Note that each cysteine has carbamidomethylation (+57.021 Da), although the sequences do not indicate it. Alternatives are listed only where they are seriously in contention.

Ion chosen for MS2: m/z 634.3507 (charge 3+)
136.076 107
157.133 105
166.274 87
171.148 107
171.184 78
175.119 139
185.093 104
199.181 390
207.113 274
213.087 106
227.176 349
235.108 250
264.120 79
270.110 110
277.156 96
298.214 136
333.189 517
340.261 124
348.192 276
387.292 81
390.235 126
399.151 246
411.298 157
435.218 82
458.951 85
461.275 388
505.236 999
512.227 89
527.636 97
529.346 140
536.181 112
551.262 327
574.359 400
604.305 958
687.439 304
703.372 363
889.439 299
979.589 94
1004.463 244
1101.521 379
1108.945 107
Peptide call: LLIYAILPDGEVVGDSAR
Chance of being right: 99%
Calculated monoisotopic mass: 1900.0306 Da
Error: -0.2 ppm
Explained intensity: 83%
Bonds covered: 12 of 17
Species: Bos taurus
Observed mass: 1900.030 Da
Peak labels:
y5	505.236
y6	604.305
y3	333.189
b5	574.359
a2	199.181
int. LIYA	461.275
y11	1101.521
y7	703.372
b2	227.176
y11^2	551.262
b6	687.439
y9	889.439
int. IYA	348.192
int. YA-CO	207.113
int. YA	235.108
int. PDGE	399.151
y10	1004.463
y1	175.119
int. AIL	298.214
b3	340.261
int. PDG	270.110
immonium Y	136.076
int. PD	213.087
int. PD-CO	185.093
int. IY	277.156

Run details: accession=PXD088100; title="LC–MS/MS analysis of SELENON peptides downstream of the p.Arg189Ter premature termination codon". Material from Homo sapiens was analysed. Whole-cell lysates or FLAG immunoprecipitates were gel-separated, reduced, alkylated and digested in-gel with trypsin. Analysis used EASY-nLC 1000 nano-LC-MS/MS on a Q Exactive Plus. Sample details: strain: HEK293; material: cultured cells; genotype: expressing wild-type SELENON (FLAG-tagged); treatment: sodium selenite; dose: 1 µM; extract: FLAG immunoprecipitation, gel-separated. The enzyme used for digestion was trypsin. Precursors were fragmented using HCD.